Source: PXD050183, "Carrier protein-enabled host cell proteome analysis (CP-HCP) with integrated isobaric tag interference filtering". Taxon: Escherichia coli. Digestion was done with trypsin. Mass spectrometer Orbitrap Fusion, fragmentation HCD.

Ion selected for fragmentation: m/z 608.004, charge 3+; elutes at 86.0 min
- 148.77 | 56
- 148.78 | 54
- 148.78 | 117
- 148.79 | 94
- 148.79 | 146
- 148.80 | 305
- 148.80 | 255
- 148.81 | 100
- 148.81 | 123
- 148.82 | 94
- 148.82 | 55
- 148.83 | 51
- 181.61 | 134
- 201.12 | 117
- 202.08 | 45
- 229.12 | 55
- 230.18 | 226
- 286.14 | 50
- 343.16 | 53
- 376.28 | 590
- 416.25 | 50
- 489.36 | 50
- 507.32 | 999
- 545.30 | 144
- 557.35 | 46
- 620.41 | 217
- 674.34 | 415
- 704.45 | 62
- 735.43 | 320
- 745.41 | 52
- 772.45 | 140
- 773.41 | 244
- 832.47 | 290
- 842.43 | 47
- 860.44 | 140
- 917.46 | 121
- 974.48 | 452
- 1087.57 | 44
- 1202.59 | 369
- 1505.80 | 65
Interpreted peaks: 376.28: y1 +K[+229.1629] | 507.32: y2 +M | 620.41: y3 +I | 735.43: y4 +D | 416.25: b1 +[+229.1629]-W | 545.30: b2 +E | 674.34: b3 +E | 773.41: b4 +V | 860.44: b5 +S | 917.46: b6 +G | 974.48: b7 +G | 1087.57: b8 +L | 1202.59: b9 +D | 842.43: b5-H2O | 745.41: a4 | 201.12: EV-CO internal | 202.08: SGG internal | 229.12: EV internal | 286.14: GLD internal
Assignment: [+229.1629]-WEEVSGGLDIMK[+229.1629]
Probability: 99%
Chemical formula: C76[13C]8H134N16[15N]2O24S
Calculated mass: 1820.9748 Da
Share of listed intensity explained: 64%
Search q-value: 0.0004
Protein's organism: Escherichia coli
Termini: one end was not made by the enzyme